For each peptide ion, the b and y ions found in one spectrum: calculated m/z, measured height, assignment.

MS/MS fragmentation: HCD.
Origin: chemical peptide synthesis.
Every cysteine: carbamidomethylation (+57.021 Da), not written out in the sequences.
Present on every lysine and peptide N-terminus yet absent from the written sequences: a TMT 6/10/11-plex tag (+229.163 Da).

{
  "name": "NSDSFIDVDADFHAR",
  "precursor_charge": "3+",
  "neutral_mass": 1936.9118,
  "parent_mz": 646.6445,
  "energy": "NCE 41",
  "mz_array": [175.119, 192.111, 246.156, 265.645, 344.213, 358.677, 383.215, 416.191, 431.245, 530.283, 546.272, 633.304, 645.310, 716.347, 780.373, 831.374, 893.457, 930.443, 1008.484, 1045.470, 1158.554],
  "intensity_array": [30, 4, 13, 3, 13, 2, 14, 1, 9, 60, 92, 100, 13, 34, 63, 32, 5, 12, 21, 19, 2],
  "ann": ["y1+", "y3++", "y2+", "y4++", "b1+", "y6++", "y3+", "y7++", "b2+", "y4+", "b3+", "b4+", "y5+", "y6+", "b5+", "y7+", "b6+", "y8+", "b7+", "y9+", "y10+"]
}

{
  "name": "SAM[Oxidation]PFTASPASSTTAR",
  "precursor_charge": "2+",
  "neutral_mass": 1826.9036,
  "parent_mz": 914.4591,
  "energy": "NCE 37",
  "mz_array": [175.119, 246.156, 317.202, 347.204, 388.239, 448.251, 535.275, 622.315, 693.353, 756.362, 779.396, 790.405, 877.437, 880.444, 948.474, 951.481, 1038.513, 1049.522, 1196.591, 1206.603, 1293.635, 1440.679],
  "intensity_array": [30, 8, 51, 6, 92, 5, 37, 6, 3, 1, 5, 39, 27, 4, 40, 6, 11, 28, 11, 2, 100, 1],
  "ann": ["y1+", "y2+", "b1+", "y3+", "b2+", "y4+", "b3+", "y6+", "y7+", "y15++", "b5+", "y8+", "y9+", "b6+", "y10+", "b7+", "b8+", "y11+", "y12+", "b10+", "b11+", "y14+"]
}

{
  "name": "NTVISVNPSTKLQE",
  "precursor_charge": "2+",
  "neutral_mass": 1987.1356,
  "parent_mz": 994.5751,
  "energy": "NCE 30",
  "mz_array": [344.213, 445.261, 544.329, 657.413, 744.445, 746.461, 800.477, 843.514, 847.509, 857.019, 921.048, 934.541, 957.557, 1031.593, 1141.641, 1145.636, 1242.689, 1244.705, 1331.737, 1444.821, 1543.889, 1644.937],
  "intensity_array": [29, 44, 100, 97, 41, 16, 60, 51, 11, 78, 83, 6, 69, 85, 4, 56, 2, 13, 39, 21, 4, 3],
  "ann": ["b1+", "b2+", "b3+", "b4+", "b5+", "y4+", "b11++", "b6+", "y5+", "b12++", "b13++", "y6+", "b7+", "y7+", "b9+", "y8+", "b10+", "y9+", "y10+", "y11+", "y12+", "y13+"]
}

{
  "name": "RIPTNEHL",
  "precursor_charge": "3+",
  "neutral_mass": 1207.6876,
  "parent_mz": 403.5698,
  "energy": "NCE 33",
  "mz_array": [132.102, 193.639, 269.161, 349.232, 355.677, 386.271, 406.253, 470.774, 512.246, 539.304, 613.294, 710.347, 811.499, 940.541],
  "intensity_array": [11, 7, 8, 3, 2, 3, 27, 100, 2, 21, 2, 2, 4, 9],
  "ann": ["y1+", "b1++", "y2+", "b4++", "y6++", "b1+", "b5++", "b6++", "y4+", "b7++", "y5+", "y6+", "b5+", "b6+"]
}

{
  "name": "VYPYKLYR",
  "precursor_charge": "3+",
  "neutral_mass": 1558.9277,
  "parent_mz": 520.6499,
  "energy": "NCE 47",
  "mz_array": [175.119, 329.239, 338.182, 451.266, 492.302, 534.824, 555.342, 589.355, 611.884, 616.355, 752.418, 808.524, 1068.640, 1231.704],
  "intensity_array": [81, 85, 16, 10, 100, 24, 34, 6, 4, 19, 11, 4, 20, 9],
  "ann": ["y1+", "b1+", "y2+", "y3+", "b2+", "y6++", "b5++", "b3+", "b6++", "y7++", "b4+", "y4+", "y6+", "y7+"]
}

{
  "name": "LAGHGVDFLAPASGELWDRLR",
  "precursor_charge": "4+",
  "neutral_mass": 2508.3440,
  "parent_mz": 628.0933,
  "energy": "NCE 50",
  "mz_array": [175.119, 222.656, 288.203, 304.690, 333.200, 343.254, 382.734, 414.291, 429.751, 440.248, 444.304, 471.313, 513.782, 566.299, 601.817, 608.372, 650.344, 665.393, 764.462, 879.489],
  "intensity_array": [16, 4, 11, 49, 42, 18, 4, 25, 2, 34, 7, 100, 1, 1, 2, 6, 3, 7, 1, 4],
  "ann": ["y1+", "y3++", "y2+", "b4++", "b5++", "b1+", "b6++", "b2+", "y6++", "b7++", "y3+", "b3+", "b8++", "y9++", "y10++", "b4+", "y11++", "b5+", "b6+", "b7+"]
}

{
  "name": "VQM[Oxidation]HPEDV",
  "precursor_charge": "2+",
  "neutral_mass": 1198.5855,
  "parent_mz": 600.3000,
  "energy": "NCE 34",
  "mz_array": [118.086, 233.113, 329.239, 362.156, 371.199, 419.726, 457.297, 459.209, 484.247, 541.761, 596.267, 604.333, 741.392],
  "intensity_array": [3, 5, 10, 6, 26, 4, 20, 100, 35, 56, 3, 31, 66],
  "ann": ["y1+", "y2+", "b1+", "y3+", "b4++", "b5++", "b2+", "y4+", "b6++", "b7++", "y5+", "b3+", "b4+"]
}

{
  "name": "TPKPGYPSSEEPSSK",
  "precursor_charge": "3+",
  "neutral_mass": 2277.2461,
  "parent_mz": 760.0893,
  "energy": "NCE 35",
  "mz_array": [324.200, 331.218, 376.276, 393.268, 463.308, 470.305, 550.340, 551.837, 588.801, 600.363, 643.879, 647.393, 687.395, 747.370, 751.916, 776.435, 785.529, 816.438, 864.964, 905.478, 908.480, 925.999, 939.603, 974.525, 992.510, 1079.542, 1102.666, 1176.595, 1339.658, 1396.679, 1493.732, 1502.826, 1631.868],
  "intensity_array": [9, 36, 12, 19, 14, 14, 16, 52, 6, 3, 13, 100, 8, 6, 23, 19, 13, 32, 3, 8, 1, 2, 4, 31, 11, 10, 14, 43, 4, 2, 20, 2, 5],
  "ann": ["y4++", "b1+", "y1+", "b3++", "y2+", "b5++", "y3+", "b6++", "y9++", "b7++", "b8++", "y4+", "b9++", "y12++", "b10++", "y5+", "b3+", "b11++", "b12++", "y6+", "b13++", "y13++", "b5+", "y14++", "y7+", "y8+", "b6+", "y9+", "y10+", "y11+", "y12+", "b10+", "b11+"]
}

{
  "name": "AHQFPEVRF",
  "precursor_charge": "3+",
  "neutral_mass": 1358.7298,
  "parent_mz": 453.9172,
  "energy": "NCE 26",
  "mz_array": [219.637, 283.666, 301.207, 322.187, 324.179, 357.200, 397.713, 421.256, 438.266, 461.743, 470.248, 550.298, 566.325, 647.351, 713.393, 794.420, 922.478],
  "intensity_array": [5, 87, 5, 1, 26, 18, 3, 17, 51, 1, 2, 8, 23, 100, 7, 15, 1],
  "ann": ["b2++", "b3++", "b1+", "y2+", "y5++", "b4++", "y6++", "y3+", "b2+", "y7++", "b6++", "y4+", "b3+", "y5+", "b4+", "y6+", "y7+"]
}